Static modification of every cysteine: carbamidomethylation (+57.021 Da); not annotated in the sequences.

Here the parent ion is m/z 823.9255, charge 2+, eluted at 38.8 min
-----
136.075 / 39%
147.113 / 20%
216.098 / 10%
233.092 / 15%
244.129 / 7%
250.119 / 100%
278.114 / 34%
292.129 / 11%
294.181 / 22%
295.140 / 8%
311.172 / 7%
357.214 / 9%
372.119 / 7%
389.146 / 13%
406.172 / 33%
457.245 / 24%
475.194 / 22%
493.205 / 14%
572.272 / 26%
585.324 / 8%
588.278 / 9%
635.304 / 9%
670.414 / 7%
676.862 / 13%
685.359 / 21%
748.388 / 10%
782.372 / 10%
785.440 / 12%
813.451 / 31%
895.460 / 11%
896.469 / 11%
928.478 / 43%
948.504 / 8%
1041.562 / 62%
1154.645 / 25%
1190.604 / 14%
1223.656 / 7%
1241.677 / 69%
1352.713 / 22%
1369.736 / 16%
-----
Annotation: y1 +K 147.11 | y2 +F 294.18 | y3 +Y 457.25 | y4 +D 572.27 | y5 +I 685.36 | y6 +K 813.45 | y7 +D 928.48 | y8 +I 1041.56 | y9 +I 1154.65 | y10 +S 1241.68 | y11 +Q 1369.74 | b2 +NY 278.11 | b3 +Q 406.17 | b4 +S 493.21 | b10 1190.60 | y11-NH3 1352.71 | y11-NH3++ 676.86 | b3-NH3 389.15 | b4-H2O 475.19 | b5-H2O 588.28 | a2 250.12 | int(QS) 216.10 | int(DK) 244.13 | int(YQ) 292.13 | int(IDK) 357.21 | immonium Y 136.08
Likeliest peptide: NYQSIIDKIDYFK, probability 99%
Modifications: none | Theoretical neutral mass: 1645.8352 Da | Error: +0.8 ppm | Share of listed intensity explained: 85% | Backbone bonds with an ion: 11 of 12 | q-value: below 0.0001 | Organism: Flavobacterium johnsoniae | Neutral mass: 1645.836 Da | Residues the ladder does not order: N1-Y2

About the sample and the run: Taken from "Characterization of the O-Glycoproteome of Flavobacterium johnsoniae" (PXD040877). The sample analysed here came from Flavobacterium johnsoniae UW101. Conditions of this sample: strain: UW101; extract: SDS-PAGE gel bands, trypsin digest. The digestion used trypsin. The instrument in this experiment was Orbitrap Fusion Lumos.